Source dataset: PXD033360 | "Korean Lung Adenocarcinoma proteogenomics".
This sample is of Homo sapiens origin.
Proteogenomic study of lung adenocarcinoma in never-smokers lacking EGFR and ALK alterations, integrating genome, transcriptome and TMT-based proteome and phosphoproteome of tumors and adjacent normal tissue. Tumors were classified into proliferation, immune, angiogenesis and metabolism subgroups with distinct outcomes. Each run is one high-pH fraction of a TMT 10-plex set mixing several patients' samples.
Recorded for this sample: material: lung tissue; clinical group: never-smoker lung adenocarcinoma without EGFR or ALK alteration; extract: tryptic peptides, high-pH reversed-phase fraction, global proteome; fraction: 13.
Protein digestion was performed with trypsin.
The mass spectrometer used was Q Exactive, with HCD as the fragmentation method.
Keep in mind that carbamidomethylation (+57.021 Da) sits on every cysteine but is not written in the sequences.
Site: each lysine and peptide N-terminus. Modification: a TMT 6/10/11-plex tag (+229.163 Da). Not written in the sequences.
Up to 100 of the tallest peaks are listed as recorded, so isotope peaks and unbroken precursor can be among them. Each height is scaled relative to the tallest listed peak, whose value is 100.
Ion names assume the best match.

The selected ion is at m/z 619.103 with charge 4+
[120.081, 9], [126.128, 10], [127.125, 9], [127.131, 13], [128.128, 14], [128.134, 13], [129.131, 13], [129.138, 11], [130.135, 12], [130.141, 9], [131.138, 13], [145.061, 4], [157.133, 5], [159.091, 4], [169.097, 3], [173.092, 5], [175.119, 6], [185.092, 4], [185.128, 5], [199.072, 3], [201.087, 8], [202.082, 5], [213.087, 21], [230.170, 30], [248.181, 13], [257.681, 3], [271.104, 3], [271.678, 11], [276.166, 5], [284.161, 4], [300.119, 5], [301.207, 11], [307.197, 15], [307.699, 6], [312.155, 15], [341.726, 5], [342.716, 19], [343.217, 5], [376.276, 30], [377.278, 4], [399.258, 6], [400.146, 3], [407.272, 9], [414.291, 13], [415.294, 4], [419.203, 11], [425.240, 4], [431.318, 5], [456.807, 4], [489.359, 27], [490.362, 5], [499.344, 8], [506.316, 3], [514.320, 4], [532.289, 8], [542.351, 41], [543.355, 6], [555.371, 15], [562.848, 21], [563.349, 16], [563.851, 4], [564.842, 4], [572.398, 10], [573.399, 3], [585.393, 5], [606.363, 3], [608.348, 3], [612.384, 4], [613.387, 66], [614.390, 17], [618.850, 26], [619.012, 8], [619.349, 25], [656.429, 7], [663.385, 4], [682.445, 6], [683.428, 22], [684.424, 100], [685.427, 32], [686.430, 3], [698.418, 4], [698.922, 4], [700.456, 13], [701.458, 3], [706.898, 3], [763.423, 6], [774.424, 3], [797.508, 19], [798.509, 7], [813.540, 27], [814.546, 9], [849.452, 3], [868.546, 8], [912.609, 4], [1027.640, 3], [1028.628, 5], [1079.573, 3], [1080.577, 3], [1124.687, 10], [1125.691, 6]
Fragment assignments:
  376.276 y1 +K
  489.359 y2 +L
  301.207 b1 +A
  414.291 b2 +L
  542.351 b3 +Q
  613.387 b4 +A
  684.424 b5 +A
  797.508 b6 +L
  868.546 b7 +A
  572.398 y3-CH4SO
  700.456 y4-CH4SO
  813.540 y5-CH4SO
  912.609 y6-CH4SO
  1027.640 y7-CH4SO
  1124.687 y8-CH4SO
  585.393 a4
  656.429 a5
  202.082 int SGG
  300.119 int SPD
  312.155 int PDV
  425.240 int PDVL
  230.170 cleaved tag
  126.128 reporter
  127.125 reporter
  127.131 reporter
  128.128 reporter
  128.134 reporter
  129.131 reporter
  129.138 reporter
  130.135 reporter
  130.141 reporter
  131.138 reporter
  377.278 y1 isotope
  415.294 b2 isotope
  490.362 y2 isotope
  543.355 b3 isotope
  573.399 y3-CH4SO isotope
  614.390 b4 isotope
  685.427 b5 isotope
  686.430 b5 2nd isotope
  701.458 y4-CH4SO isotope
  798.509 b6 isotope
  814.546 y5-CH4SO isotope
  1125.691 y8-CH4SO isotope
Call: ALQAALAESGGSPDVLQM[+15.9949]LK
Match confidence: 90%
PTMs: oxidation on M18; Chemical formula: C102[13C]8H187N25[15N]2O34S; Calculated mass: 2472.3664 Da; Explained intensity: 61%; Bond coverage: 9 of 19; Organism: Homo sapiens; Observed mass: 2472.383 Da